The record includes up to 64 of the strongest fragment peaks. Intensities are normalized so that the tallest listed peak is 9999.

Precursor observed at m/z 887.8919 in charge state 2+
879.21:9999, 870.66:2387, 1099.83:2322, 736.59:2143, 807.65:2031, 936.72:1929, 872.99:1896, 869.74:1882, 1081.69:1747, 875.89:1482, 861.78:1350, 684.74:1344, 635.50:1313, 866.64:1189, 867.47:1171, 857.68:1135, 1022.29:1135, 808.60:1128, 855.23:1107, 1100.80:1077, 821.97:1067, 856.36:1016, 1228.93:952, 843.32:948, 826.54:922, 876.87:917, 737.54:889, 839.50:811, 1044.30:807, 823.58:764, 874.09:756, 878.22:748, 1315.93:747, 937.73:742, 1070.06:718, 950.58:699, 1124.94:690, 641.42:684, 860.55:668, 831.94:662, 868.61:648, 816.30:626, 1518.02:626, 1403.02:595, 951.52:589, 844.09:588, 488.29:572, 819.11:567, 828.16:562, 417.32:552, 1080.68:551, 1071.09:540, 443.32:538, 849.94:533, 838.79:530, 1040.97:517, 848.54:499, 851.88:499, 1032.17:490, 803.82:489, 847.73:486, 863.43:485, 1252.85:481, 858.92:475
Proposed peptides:
1. QEDSSEYEATFAELR 99%
Monoisotopic mass: 1773.7693 Da
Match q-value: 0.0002
Precursor neutral mass: 1773.769 Da
Order taken from the database: Q1-E2, D3-S4, F11-A12, E13-R15
Peak annotations:
879.21  parent-H2O^2+
1099.83  y9
736.59  y6
807.65  y7
936.72  y8
1081.69  y9-H2O
635.50  y5
808.60  y7 iso1
1100.80  y9 iso1
1228.93  y10
737.54  y6 iso1
839.50  b7
1315.93  y11
937.73  y8 iso1
950.58  b8-H2O
1518.02  y13
417.32  y3
443.32  b4-NH3

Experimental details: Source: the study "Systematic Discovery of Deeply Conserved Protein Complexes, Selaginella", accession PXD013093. The origin of the sample is Selaginella moellendorffii. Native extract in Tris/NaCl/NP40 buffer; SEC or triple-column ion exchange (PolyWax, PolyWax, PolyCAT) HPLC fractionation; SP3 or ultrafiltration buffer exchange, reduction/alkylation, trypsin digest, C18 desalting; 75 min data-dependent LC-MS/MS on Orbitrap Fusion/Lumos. Experimental condition: run type: fraction series; material: green tissue; extract: native protein extract, size exclusion chromatography; fraction: SEC fraction 05. Peptides were produced with trypsin as the protease. Instrument used: Orbitrap Fusion Lumos. Expect fragment mass errors of up to 0.5 m/z.